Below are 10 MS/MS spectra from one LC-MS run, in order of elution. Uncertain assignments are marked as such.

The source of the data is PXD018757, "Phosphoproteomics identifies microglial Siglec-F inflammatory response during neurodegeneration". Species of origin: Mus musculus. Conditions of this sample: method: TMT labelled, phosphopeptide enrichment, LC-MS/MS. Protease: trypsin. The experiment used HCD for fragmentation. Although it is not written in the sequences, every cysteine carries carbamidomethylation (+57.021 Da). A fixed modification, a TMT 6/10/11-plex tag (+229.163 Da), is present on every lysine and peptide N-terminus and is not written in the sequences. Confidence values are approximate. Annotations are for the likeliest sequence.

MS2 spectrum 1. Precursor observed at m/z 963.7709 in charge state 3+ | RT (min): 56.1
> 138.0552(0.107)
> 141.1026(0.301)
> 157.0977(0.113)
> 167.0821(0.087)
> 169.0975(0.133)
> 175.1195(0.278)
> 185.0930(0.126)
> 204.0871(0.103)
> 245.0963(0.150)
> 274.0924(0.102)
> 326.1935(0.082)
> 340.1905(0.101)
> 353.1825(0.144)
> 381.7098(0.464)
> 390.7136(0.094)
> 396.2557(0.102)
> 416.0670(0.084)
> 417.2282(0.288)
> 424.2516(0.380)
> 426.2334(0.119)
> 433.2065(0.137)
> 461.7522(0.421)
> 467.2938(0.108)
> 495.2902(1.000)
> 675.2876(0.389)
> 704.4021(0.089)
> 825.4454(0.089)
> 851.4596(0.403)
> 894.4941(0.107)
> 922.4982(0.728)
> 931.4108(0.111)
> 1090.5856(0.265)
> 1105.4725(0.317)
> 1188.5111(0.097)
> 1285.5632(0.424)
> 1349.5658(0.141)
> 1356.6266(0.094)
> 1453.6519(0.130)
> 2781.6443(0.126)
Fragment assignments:
mz,ion
175.1195,y1
433.2065,y3
424.2516,b2
495.2902,b3
340.1905,b5^2+
390.7136,b6^2+
851.4596,b7
426.2334,b7^2+
922.4982,b8
461.7522,b8^2+
1090.5856,b10
931.4108,y8-H3PO4
1105.4725,y10-H3PO4
1349.5658,y12-H3PO4
675.2876,y12-H3PO4^2+
381.7098,b6-H2O^2+
417.2282,b7-H2O^2+
396.2557,a2
467.2938,a3
141.1026,int. AP-CO
157.0977,int. PS-CO
167.0821,int. PS-H2O
169.0975,int. AP
185.0930,int. PS
245.0963,int. PM(ox)
353.1825,int. PAPS
Sequences that fit:
1. GHAPSTAAPAPSPAPM(ox)SSSVQS(ph)DEER [50%]
2. GHAPSTAAPAPSPAPM(ox)SSS(ph)VQSDEER [30%]
The peaks do not settle the modification site.

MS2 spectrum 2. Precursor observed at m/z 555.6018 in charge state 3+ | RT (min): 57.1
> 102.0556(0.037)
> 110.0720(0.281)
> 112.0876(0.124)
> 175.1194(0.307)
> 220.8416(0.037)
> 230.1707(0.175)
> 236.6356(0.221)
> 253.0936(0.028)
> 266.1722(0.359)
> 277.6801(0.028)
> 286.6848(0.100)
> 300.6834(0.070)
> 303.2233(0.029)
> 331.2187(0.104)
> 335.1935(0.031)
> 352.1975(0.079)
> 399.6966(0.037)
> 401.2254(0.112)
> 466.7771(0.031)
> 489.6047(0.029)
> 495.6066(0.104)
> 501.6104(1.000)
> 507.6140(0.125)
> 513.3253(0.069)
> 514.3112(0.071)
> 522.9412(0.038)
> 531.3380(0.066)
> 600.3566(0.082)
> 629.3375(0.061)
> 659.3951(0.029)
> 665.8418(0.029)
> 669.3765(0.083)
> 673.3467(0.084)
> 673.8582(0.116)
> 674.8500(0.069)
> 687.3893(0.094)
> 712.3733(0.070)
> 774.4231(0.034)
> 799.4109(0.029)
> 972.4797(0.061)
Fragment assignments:
mz,ion
175.1194,y1
331.2187,y2
531.3380,y4
266.1722,y4^2+
401.2254,y3-NH3
514.3112,y4-NH3
629.3375,y5-NH3
513.3253,b3-H3PO4
600.3566,b4-H3PO4
687.3893,b5-H3PO4
774.4231,b6-H3PO4
522.9412,precursor-H3PO4^3+
112.0876,Imm-R-NH3
230.1707,tag ion
Sequences that fit:
1. T(ph)LSSSSM(ox)DLSRR [50%]
2. TLS(ph)SSSM(ox)DLSRR [35%]
3. TLSS(ph)SSM(ox)DLSRR [5%]
The peaks do not settle the modification site.

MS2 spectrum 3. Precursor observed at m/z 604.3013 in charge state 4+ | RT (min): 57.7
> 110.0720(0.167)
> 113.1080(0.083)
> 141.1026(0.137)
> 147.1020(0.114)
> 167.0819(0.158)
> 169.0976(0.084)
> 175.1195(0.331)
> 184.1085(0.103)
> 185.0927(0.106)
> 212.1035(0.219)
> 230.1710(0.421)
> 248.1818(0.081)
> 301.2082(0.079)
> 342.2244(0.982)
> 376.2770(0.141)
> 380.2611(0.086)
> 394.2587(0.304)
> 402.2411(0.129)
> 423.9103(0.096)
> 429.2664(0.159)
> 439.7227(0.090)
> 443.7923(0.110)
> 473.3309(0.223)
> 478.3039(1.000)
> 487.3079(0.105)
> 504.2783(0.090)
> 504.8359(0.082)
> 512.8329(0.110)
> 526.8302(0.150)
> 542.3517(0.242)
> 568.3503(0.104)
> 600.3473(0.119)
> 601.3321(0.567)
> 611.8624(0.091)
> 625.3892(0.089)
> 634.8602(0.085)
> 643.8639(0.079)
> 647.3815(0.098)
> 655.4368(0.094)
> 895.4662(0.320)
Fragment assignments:
mz,ion
175.1195,y1
504.2783,y4
601.3321,y5
301.2082,b1
394.2587,b3^2+
443.7923,b4^2+
895.4662,y8-CH4SO
478.3039,b5-H3PO4^2+
526.8302,b6-H3PO4^2+
600.3473,b7-H3PO4^2+
643.8639,b8-H3PO4^2+
230.1710,tag ion
Sequences that fit:
1. AKEVS(ph)PM(ox)SAPNM(ox)PSIER [99%]

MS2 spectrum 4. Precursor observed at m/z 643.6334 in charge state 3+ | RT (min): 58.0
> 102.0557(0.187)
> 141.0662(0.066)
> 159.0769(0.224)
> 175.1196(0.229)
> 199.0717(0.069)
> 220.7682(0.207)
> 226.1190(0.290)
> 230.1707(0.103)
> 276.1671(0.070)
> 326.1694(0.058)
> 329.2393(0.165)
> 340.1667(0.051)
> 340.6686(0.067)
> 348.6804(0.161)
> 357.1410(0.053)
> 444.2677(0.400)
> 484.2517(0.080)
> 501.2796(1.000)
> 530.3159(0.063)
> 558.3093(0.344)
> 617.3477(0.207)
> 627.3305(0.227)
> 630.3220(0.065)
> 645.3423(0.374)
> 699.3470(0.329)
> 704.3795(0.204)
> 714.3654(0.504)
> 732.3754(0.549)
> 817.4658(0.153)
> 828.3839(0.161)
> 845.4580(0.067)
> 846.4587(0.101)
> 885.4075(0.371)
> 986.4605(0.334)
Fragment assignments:
mz,ion
175.1196,y1
276.1671,y2
501.2796,y4
630.3220,y5
329.2393,b1
444.2677,b2
558.3093,b3
645.3423,b4
732.3754,b5
845.4580,b6
484.2517,y4-NH3
699.3470,y6-H3PO4
828.3839,y7-H3PO4
885.4075,y8-H3PO4
986.4605,y9-H3PO4
627.3305,b4-H2O
714.3654,b5-H2O
530.3159,a3
617.3477,a4
704.3795,a5
817.4658,a6
141.0662,int. TG-H2O
159.0769,int. TG
226.1190,int. PQ
102.0557,Imm-E
230.1707,tag ion
Sequences that fit:
1. VDNSSLTGES(ph)EPQTR [99%]

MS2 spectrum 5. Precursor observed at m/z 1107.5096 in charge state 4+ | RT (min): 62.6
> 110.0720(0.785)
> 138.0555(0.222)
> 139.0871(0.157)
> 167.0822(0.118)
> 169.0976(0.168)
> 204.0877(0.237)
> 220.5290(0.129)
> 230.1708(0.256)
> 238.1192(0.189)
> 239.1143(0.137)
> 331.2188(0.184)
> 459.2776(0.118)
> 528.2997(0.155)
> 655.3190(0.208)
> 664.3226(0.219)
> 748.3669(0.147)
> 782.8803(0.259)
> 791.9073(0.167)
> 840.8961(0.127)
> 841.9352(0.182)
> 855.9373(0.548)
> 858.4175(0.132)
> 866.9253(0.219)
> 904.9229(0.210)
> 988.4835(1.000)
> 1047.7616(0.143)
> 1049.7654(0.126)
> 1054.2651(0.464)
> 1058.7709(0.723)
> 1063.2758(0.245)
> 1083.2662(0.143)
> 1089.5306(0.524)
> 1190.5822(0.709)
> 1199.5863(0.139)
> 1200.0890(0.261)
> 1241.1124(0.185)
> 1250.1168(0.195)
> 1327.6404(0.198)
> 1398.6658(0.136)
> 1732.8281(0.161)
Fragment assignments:
mz,ion
988.4835,y9
1089.5306,y10
1190.5822,y11
1327.6404,y12
664.3226,y12^2+
1398.6658,y13
748.3669,y14^2+
331.2188,b1
459.2776,b2
840.8961,b12^2+
904.9229,b13^2+
655.3190,y12-H2O^2+
782.8803,y15-H3PO4^2+
1732.8281,y17-H3PO4
866.9253,y17-H3PO4^2+
528.2997,b3-H3PO4
791.9073,b12-H3PO4^2+
855.9373,b13-H3PO4^2+
1199.5863,b20-H3PO4^2+
1250.1168,b21-H3PO4^2+
169.0976,int. PA
239.1143,int. HT
110.0720,Imm-H
230.1708,tag ion
1200.0890,b20-H3PO4^2+ M+1
Sequences that fit:
1. TQS(ph)EESRPQSLQQPATSTTETPAS(ph)PAHTTPQTQNTSGR [85%]

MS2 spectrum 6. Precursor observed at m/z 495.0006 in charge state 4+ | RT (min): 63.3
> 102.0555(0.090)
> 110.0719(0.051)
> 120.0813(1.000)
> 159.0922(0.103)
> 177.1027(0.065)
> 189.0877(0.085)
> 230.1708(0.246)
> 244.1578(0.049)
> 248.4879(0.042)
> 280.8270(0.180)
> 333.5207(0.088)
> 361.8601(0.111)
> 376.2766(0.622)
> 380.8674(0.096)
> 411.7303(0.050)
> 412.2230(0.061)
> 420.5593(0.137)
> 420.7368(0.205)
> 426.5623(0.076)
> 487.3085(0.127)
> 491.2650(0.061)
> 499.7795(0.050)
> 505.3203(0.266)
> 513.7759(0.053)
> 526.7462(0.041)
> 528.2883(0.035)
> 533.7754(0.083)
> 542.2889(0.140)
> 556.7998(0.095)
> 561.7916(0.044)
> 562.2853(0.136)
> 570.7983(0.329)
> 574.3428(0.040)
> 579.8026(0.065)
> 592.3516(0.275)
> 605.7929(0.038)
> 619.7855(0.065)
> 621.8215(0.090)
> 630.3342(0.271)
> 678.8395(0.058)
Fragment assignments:
mz,ion
376.2766,y1
505.3203,y2
592.3516,y3
619.7855,b8^2+
487.3085,y2-H2O
244.1578,y2-H2O^2+
574.3428,y3-H2O
420.7368,b5-H3PO4^2+
513.7759,b6-H3PO4^2+
542.2889,b7-H3PO4^2+
570.7983,b8-H3PO4^2+
102.0555,Imm-E
120.0813,Imm-F
159.0922,Imm-W
230.1708,tag ion
Sequences that fit:
1. RDRNS(ph)WGGFSEK [99%]

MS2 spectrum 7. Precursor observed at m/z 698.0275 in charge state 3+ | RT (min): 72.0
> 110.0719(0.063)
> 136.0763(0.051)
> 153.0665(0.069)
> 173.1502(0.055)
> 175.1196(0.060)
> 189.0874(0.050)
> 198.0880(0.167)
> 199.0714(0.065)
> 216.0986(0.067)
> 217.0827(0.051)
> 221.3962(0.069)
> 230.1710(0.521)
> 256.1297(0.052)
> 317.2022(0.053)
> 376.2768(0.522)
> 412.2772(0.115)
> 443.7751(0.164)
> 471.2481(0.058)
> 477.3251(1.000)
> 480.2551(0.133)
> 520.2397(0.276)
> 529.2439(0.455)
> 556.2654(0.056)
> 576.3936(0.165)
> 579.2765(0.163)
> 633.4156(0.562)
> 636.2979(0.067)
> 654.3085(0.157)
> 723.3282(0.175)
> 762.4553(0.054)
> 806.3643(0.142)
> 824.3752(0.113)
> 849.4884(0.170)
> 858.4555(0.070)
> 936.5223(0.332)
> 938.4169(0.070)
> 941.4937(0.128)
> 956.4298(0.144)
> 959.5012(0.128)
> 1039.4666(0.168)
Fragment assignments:
mz,ion
376.2768,y1
477.3251,y2
576.3936,y3
633.4156,y4
762.4553,y5
849.4884,y6
936.5223,y7
654.3085,b4
956.4298,b7
412.2772,b2-H3PO4
579.2765,b3-H2O
636.2979,b4-H2O
723.3282,b5-H2O
824.3752,b6-H2O
858.4555,b7-H3PO4
938.4169,b7-H2O
959.5012,b8-H3PO4
1039.4666,b8-H2O
189.0874,int. ST
198.0880,int. TN-H2O
199.0714,int. SE-H2O
216.0986,int. TN
217.0827,int. SE
230.1710,tag ion
Sequences that fit:
1. S(ph)LSGSTNTVSSEGVTK [50%]
2. SLS(ph)GSTNTVSSEGVTK [45%]
The peaks do not settle the modification site.

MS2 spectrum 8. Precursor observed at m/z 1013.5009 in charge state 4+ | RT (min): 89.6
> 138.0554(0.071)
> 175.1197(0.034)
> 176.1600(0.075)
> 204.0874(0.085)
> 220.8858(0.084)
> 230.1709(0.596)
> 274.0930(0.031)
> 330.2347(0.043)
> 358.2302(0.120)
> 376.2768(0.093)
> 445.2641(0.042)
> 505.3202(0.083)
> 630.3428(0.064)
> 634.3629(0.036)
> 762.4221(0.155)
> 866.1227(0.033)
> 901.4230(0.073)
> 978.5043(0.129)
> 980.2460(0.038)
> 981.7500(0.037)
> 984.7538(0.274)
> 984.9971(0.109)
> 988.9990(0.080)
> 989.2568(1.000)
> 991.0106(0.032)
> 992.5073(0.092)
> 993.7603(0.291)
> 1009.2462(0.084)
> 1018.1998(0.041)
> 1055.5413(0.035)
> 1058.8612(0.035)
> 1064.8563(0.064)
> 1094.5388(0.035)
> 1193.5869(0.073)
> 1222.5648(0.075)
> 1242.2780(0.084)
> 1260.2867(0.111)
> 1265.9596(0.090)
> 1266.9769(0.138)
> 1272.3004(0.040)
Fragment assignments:
mz,ion
376.2768,y1
505.3202,y2
634.3629,y3
762.4221,y4
978.5043,y6
1222.5648,y8
991.0106,y13^2+
1055.5413,y14^2+
866.1227,y16^3+
1018.1998,y20^3+
358.2302,b1
445.2641,b2
630.3428,b4
1058.8612,b22^3+
901.4230,b7-H3PO4
1094.5388,b16-H3PO4^2+
330.2347,a1
988.9990,precursor-H3PO4^4+
1009.2462,precursor-NH3^4+
230.1709,tag ion
Sequences that fit:
1. QSNASS(ph)DVEVEEKETNVSKEDTDQEEK [50%]
2. QSNAS(ph)SDVEVEEKETNVSKEDTDQEEK [45%]
The peaks do not settle the modification site.

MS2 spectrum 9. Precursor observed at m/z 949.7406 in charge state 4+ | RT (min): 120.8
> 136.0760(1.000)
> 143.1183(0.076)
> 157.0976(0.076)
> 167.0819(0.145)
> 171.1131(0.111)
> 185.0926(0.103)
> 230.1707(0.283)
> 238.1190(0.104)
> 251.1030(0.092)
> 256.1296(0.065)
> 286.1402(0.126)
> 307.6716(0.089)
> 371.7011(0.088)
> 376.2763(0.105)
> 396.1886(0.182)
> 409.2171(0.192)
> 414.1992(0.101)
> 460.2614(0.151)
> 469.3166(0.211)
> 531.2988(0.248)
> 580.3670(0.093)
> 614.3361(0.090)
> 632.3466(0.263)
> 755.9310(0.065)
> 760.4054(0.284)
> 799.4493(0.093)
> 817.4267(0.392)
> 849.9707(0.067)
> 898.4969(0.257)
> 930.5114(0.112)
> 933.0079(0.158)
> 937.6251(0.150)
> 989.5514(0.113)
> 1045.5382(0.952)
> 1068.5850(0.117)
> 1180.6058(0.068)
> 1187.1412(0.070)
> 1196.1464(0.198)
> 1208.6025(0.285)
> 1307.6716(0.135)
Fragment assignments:
mz,ion
376.2763,y1
580.3670,y3
937.6251,y4
469.3166,y4^2+
755.9310,y9^2+
799.4493,y10^2+
849.9707,y11^2+
898.4969,y12^2+
460.2614,b2
531.2988,b3
632.3466,b4
760.4054,b5
817.4267,b6
930.5114,b7
1045.5382,b8
1208.6025,b9
1307.6716,b10
933.0079,y13-H3PO4^2+
989.5514,y14-H3PO4^2+
1068.5850,y16-H3PO4^2+
1196.1464,y19-H3PO4^2+
614.3361,b4-H2O
1180.6058,a9
143.1183,int. GL-CO
157.0976,int. PS-CO
167.0819,int. PS-H2O
171.1131,int. GL
185.0926,int. PS
238.1190,int. PSA-H2O
256.1296,int. PSA
286.1402,int. GLD
414.1992,int. QGLD
136.0760,Imm-Y
230.1707,tag ion
Sequences that fit:
1. TEATQGLDYVPSAGTIS(ph)PTSSLEEDKGFK [99%]

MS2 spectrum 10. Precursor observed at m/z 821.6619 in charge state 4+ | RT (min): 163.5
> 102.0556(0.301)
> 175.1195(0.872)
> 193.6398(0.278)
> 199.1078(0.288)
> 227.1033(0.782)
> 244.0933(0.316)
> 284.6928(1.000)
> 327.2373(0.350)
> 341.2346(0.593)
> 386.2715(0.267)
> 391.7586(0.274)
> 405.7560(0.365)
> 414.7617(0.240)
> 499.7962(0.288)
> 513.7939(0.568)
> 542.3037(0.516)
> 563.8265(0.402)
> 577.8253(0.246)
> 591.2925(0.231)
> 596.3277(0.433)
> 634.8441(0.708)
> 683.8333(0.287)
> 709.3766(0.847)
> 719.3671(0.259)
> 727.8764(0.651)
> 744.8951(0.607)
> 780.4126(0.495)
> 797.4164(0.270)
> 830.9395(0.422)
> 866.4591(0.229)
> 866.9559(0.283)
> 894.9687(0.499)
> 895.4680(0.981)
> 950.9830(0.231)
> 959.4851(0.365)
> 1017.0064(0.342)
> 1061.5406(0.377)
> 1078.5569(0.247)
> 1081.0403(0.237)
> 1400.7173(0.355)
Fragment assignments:
mz,ion
175.1195,y1
1078.5569,y9
596.3277,y10^2+
709.3766,y12^2+
744.8951,y13^2+
780.4126,y14^2+
830.9395,y15^2+
866.4591,y16^2+
894.9687,y17^2+
959.4851,y18^2+
386.2715,b1
193.6398,b1^2+
591.2925,b8^2+
683.8333,b10^2+
1061.5406,y9-NH3
1400.7173,y12-NH3
950.9830,y18-NH3^2+
284.6928,b3-H3PO4^2+
341.2346,b4-H3PO4^2+
405.7560,b5-H3PO4^2+
513.7939,b7-H3PO4^2+
542.3037,b8-H3PO4^2+
577.8253,b9-H3PO4^2+
634.8441,b10-H3PO4^2+
727.8764,b12-H3PO4^2+
199.1078,int. PE-CO
227.1033,int. PE
244.0933,int. NE
102.0556,Imm-E
866.9559,y16^2+ M+1
895.4680,y17^2+ M+1
Sequences that fit:
1. RLS(ph)LESEGANEGATAAPELSALEEAFRR [98%]